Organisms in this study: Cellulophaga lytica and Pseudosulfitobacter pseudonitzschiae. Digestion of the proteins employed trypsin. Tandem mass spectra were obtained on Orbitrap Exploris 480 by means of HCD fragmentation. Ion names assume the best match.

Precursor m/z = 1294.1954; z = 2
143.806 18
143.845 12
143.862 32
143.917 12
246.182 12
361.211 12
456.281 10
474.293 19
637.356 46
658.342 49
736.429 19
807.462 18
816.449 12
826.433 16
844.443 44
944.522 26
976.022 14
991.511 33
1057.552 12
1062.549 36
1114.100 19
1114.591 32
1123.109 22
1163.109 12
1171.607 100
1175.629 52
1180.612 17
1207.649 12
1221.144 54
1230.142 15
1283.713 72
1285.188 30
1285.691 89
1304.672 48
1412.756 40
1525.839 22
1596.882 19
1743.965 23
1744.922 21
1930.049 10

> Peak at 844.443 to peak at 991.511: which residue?
Delta = 147.068; match: phenylalanine (F) (residue mass 147.068).

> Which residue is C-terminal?
Lysine [K].

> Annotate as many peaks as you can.
y2 = 246.182, y3 = 361.211, b4 = 456.281, y4 = 474.293, y5 = 637.356, b6 = 658.342, y6 = 736.429, y7 = 807.462, a8 = 816.449, b8-H2O = 826.433, b8 = 844.443, y8 = 944.522, b18^2 = 976.022, b9 = 991.511, b19^2 = 1057.552, b10 = 1062.549, b20^2 = 1114.100, y20-NH3^2 = 1114.591, y20^2 = 1123.109, b21^2 = 1171.607, b11 = 1175.629, y21^2 = 1180.612, b22^2 = 1221.144, y22^2 = 1230.142, y11 = 1283.713, precursor-H2O^2 = 1285.188, precursor-NH3^2 = 1285.691, b12 = 1304.672, y12 = 1412.756, y13 = 1525.839, y14 = 1596.882, y17 = 1930.049

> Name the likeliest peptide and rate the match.
KVDLSDSVFAIEPNKHAVYLDVK
Confidence in the match: 0.99